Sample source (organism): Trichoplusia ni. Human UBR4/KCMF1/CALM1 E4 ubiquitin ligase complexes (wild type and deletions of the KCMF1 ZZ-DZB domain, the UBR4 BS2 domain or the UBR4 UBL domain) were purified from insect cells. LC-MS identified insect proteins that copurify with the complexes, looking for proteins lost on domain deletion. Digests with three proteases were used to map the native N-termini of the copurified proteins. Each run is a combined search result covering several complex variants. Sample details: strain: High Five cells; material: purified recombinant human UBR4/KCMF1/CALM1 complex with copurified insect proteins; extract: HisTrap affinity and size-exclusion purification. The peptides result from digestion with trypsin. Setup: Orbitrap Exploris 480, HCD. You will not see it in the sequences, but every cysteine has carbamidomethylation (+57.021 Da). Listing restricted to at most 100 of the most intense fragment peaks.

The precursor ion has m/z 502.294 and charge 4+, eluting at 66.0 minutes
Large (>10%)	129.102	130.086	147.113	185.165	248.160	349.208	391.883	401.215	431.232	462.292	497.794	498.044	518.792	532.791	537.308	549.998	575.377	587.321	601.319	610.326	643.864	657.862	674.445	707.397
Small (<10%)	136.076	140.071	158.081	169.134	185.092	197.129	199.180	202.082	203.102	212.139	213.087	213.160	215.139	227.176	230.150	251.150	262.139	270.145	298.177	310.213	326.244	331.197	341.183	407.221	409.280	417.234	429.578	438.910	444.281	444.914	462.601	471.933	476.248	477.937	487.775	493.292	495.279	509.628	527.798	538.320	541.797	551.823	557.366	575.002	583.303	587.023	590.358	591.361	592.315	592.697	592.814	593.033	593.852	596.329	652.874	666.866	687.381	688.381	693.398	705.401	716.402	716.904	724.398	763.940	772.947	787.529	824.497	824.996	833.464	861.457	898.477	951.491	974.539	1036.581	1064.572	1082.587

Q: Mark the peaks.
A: 147.113 -> y1 +K | 248.160 -> y2 +T | 349.208 -> y3 +T | 462.292 -> y4 +I | 575.377 -> y5 +I | 674.445 -> y6 +V | 787.529 -> y7 +L | 824.497 -> y14^2+ | 549.998 -> y14^3+ | 592.697 -> y15^3+ +K | 1082.587 -> b9 | 541.797 -> b9^2+ | 610.326 -> b10^2+ +H | 407.221 -> b10^3+ | 666.866 -> b11^2+ +L | 444.914 -> b11^3+ | 716.402 -> b12^2+ +V | 477.937 -> b12^3+ | 772.947 -> b13^2+ +I | 129.102 -> y1-H2O | 130.086 -> y1-NH3 | 230.150 -> y2-H2O | 444.281 -> y4-H2O | 557.366 -> y5-H2O | 213.087 -> b2-H2O | 341.183 -> b3-H2O | 537.308 -> b5-H2O | 951.491 -> b8-H2O | 476.248 -> b8-H2O^2+ | 1064.572 -> b9-H2O | 532.791 -> b9-H2O^2+ | 601.319 -> b10-H2O^2+ | 657.862 -> b11-H2O^2+ | 707.397 -> b12-H2O^2+ | 763.940 -> b13-H2O^2+ | 203.102 -> a2 | 331.197 -> a3 | 497.794 -> precursor-H2O^4+ | 498.044 -> precursor-NH3^4+ | 169.134 -> internal PV-CO | 185.165 -> internal LV-CO | 197.129 -> internal PV | 199.180 -> internal II-CO | 213.160 -> internal LV | 215.139 -> internal IT | 227.176 -> internal II | 251.150 -> internal IH | 326.244 -> internal LVI | 724.398 -> internal PVEREI | 593.033 -> y15^3+ 13C | 716.904 -> b12^2+ 13C | 824.996 -> y14^2+ 13C

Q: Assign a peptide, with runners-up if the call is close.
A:
1) ETKPVEREIHLVIITTK | 0.90

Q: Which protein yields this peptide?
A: Protein 4.1 homolog isoform X1 (LOC113494423, A0A7E5VJS5), residues 1776 to 1792.

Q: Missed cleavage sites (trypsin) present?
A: 1, located after R7.

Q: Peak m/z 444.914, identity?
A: What appears at m/z 444.914 is b11^3+, namely the first 11 residues (ETKPVEREIHL), charge 3+.

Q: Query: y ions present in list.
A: y1, y2, y3, y4, y5, y6, y7, y14 and y15.